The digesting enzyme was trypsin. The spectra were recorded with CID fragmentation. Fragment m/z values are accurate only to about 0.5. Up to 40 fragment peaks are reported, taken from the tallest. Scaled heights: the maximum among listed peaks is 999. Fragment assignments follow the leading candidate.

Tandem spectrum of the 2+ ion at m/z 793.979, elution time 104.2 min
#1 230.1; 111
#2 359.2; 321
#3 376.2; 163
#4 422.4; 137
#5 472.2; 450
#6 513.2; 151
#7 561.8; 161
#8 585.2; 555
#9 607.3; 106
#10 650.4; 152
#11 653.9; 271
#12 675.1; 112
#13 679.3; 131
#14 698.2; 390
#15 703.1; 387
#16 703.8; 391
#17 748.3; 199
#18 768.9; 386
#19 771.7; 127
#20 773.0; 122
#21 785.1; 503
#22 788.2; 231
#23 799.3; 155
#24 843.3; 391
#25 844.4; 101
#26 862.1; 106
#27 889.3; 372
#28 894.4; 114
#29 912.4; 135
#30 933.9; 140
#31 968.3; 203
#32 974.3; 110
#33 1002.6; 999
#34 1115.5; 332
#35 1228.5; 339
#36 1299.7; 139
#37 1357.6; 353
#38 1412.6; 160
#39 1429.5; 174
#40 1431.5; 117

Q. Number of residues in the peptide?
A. 11 amino acid residues.

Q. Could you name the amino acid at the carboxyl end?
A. That is arginine (R).

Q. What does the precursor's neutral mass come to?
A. Take the m/z, subtract 1.00728, multiply what remains by 2, and you get 1585.943 Da.

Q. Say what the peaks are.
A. y5 = 675.1, y6 +L = 788.2, y7 +T = 889.3, y8 +L = 1002.6, y9 +I = 1115.5, y10 +L = 1228.5, b1 +[TMT6plex]-E = 359.2, b2 +L = 472.2, b3 +I = 585.2, b4 +L = 698.2, b5 +T = 799.3, b6 +L = 912.4, b9 +C[Carbamidomethyl]NL = 1299.7, b10 +I = 1412.6, b6-H2O = 894.4, p-H2O^2 = 785.1

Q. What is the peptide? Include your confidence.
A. [TMT6plex]-ELILTLC[Carbamidomethyl]NLIR (prob. 0.99)

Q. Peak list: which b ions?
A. b1, b2, b3, b4, b5, b6, b9 and b10.

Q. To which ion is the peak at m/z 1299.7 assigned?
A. m/z 1299.7 is b9: the first 9 residues (ELILTLCNL), charge 1+.